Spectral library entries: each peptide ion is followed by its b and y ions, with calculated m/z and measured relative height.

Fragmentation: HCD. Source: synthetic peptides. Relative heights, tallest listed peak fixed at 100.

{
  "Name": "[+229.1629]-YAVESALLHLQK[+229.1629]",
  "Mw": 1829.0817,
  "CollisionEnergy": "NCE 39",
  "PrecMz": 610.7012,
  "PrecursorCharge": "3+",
  "peakList": [[376.276, 72.0, "y_1"], [377.742, 46.0, "y_4++"], [464.271, 17.0, "b_2"], [504.334, 94.0, "y_2"], [563.339, 16.0, "b_3"], [607.343, 22.0, "b_9++"], [617.418, 95.0, "y_3"], [663.885, 9.0, "b_10++"], [692.382, 23.0, "b_4"], [754.477, 43.0, "y_4"], [779.414, 36.0, "b_5"], [850.451, 100.0, "b_6"], [867.561, 11.0, "y_5"], [963.535, 84.0, "b_7"], [1076.619, 41.0, "b_8"]]
}

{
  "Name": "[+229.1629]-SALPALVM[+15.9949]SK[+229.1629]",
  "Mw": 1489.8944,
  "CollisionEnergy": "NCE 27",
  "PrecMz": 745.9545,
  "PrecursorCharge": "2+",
  "peakList": [[317.202, 10.0, "b_1"], [376.276, 6.0, "y_1"], [388.239, 27.0, "b_2"], [463.308, 9.0, "y_2"], [495.796, 9.0, "y_7++"], [501.323, 100.0, "b_3"], [552.338, 2.0, "y_8++"], [610.343, 9.0, "y_3"], [669.413, 8.0, "b_5"], [709.412, 10.0, "y_4"], [782.497, 11.0, "b_6"], [822.496, 4.0, "y_5"], [881.566, 9.0, "b_7"], [893.533, 2.0, "y_6"], [990.586, 48.0, "y_7"], [1028.601, 3.0, "b_8"], [1103.670, 4.0, "y_8"], [1174.707, 2.0, "y_9"]]
}

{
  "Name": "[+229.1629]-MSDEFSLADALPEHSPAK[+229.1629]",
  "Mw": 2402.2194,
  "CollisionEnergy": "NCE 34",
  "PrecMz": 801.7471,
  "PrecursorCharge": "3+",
  "peakList": [[316.202, 1.0, "y_4++"], [361.211, 5.0, "b_1"], [376.276, 14.0, "y_1"], [384.732, 24.0, "y_5++"], [447.313, 5.0, "y_2"], [448.243, 2.0, "b_2"], [449.253, 3.0, "y_6++"], [497.780, 65.0, "y_7++"], [544.366, 100.0, "y_3"], [554.322, 7.0, "y_8++"], [563.270, 12.0, "b_3"], [589.840, 7.0, "y_9++"], [631.398, 47.0, "y_4"], [647.354, 1.0, "y_10++"], [692.312, 10.0, "b_4"], [768.457, 11.0, "y_5"], [839.381, 12.0, "b_5"], [886.922, 4.0, "b_14++"], [897.499, 4.0, "y_6"], [926.413, 17.0, "b_6"], [930.438, 6.0, "b_15++"], [994.552, 36.0, "y_7"], [1039.497, 6.0, "b_7"], [1107.636, 1.0, "y_8"], [1110.534, 5.0, "b_8"], [1225.561, 17.0, "b_9"], [1296.598, 18.0, "b_10"], [1409.682, 13.0, "b_11"], [1635.777, 1.0, "b_13"]]
}

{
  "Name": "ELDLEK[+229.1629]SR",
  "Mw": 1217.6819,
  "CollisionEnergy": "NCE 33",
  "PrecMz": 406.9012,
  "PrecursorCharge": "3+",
  "peakList": [[175.119, 18.0, "y_1"], [243.134, 1.0, "b_2"], [262.151, 9.0, "y_2"], [310.208, 26.0, "y_3++"], [374.729, 62.0, "y_4++"], [431.271, 47.0, "y_5++"], [488.785, 100.0, "y_6++"], [545.327, 7.0, "y_7++"]]
}

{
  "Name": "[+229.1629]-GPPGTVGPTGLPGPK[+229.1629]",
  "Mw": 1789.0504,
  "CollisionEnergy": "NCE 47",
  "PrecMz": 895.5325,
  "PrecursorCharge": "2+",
  "peakList": [[287.192, 100.0, "b_1"], [376.276, 21.0, "y_1"], [384.244, 25.0, "b_2"], [473.328, 45.0, "y_2"], [530.350, 23.0, "y_3"], [538.319, 14.0, "b_4"], [627.403, 56.0, "y_4"], [639.366, 26.0, "b_5"], [738.435, 10.0, "b_6"], [740.487, 1.0, "y_5"], [752.440, 2.0, "y_14++"], [795.456, 10.0, "b_7"], [797.508, 1.0, "y_6"], [993.557, 2.0, "b_9"], [1050.578, 3.0, "b_10"]]
}

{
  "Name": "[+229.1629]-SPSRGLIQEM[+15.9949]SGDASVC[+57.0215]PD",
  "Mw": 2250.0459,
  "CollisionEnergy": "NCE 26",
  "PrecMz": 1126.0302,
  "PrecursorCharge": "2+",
  "peakList": [[231.098, 32.0, "y_2"], [317.202, 14.0, "b_1"], [391.128, 45.0, "y_3"], [414.255, 1.0, "b_2"], [599.343, 2.0, "b_9++"], [648.266, 6.0, "y_6"], [657.388, 2.0, "b_4"], [672.861, 2.0, "b_10++"], [714.410, 1.0, "b_5"], [716.377, 1.0, "b_11++"], [744.888, 1.0, "b_12++"], [802.401, 48.0, "b_13++"], [820.314, 2.0, "y_8"], [827.494, 4.0, "b_6"], [837.920, 11.0, "b_14++"], [881.436, 21.0, "b_15++"], [907.346, 2.0, "y_9"], [930.970, 33.0, "b_16++"], [940.578, 8.0, "b_7"], [967.933, 4.0, "y_18++"], [1010.985, 100.0, "b_17++"], [1059.511, 4.0, "b_18++"], [1197.679, 5.0, "b_9"], [1344.714, 2.0, "b_10"], [1603.795, 4.0, "b_13"], [1860.932, 2.0, "b_16"]]
}

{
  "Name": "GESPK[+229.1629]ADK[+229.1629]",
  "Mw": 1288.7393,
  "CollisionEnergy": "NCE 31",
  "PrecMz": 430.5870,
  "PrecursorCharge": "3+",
  "peakList": [[187.071, 36.0, "b_2"], [274.103, 6.0, "b_3"], [281.674, 2.0, "y_3++"], [364.711, 5.0, "b_5++"], [376.276, 38.0, "y_1"], [400.229, 2.0, "b_6++"], [460.302, 40.0, "y_4++"], [491.303, 28.0, "y_2"], [508.829, 100.0, "y_5++"], [552.345, 51.0, "y_6++"], [562.340, 38.0, "y_3"], [728.414, 2.0, "b_5"]]
}

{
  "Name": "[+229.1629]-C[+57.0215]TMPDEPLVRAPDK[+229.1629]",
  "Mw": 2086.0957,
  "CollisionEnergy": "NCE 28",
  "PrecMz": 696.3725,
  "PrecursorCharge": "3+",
  "peakList": [[294.681, 2.0, "y_3++"], [376.276, 70.0, "y_1"], [390.201, 7.0, "b_1"], [408.250, 2.0, "y_5++"], [457.785, 2.0, "y_6++"], [491.249, 4.0, "b_2"], [562.853, 71.0, "y_8++"], [588.355, 10.0, "y_3"], [622.289, 12.0, "b_3"], [627.374, 100.0, "y_9++"], [659.393, 8.0, "y_4"], [714.862, 7.0, "b_10++"], [750.381, 2.0, "b_11++"], [798.935, 3.0, "y_12++"], [834.369, 33.0, "b_5"], [849.458, 5.0, "y_13++"], [856.421, 10.0, "b_13++"], [963.411, 15.0, "b_6"]]
}

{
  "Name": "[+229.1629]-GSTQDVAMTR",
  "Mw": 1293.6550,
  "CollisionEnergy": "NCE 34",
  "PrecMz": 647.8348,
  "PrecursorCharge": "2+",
  "peakList": [[175.119, 50.0, "y_1"], [287.192, 12.5, "b_1"], [577.313, 87.5, "y_5"], [718.357, 100.0, "b_5"], [817.425, 12.5, "b_6"], [888.462, 25.0, "b_7"]]
}

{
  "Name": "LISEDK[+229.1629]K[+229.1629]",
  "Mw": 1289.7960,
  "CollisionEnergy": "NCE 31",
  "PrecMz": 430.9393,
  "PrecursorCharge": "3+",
  "peakList": [[227.175, 4.0, "b_2"], [367.270, 10.0, "y_2++"], [376.276, 6.0, "y_1"], [424.784, 6.0, "y_3++"], [489.305, 7.0, "y_4++"], [532.821, 100.0, "y_5++"], [589.363, 10.0, "y_6++"]]
}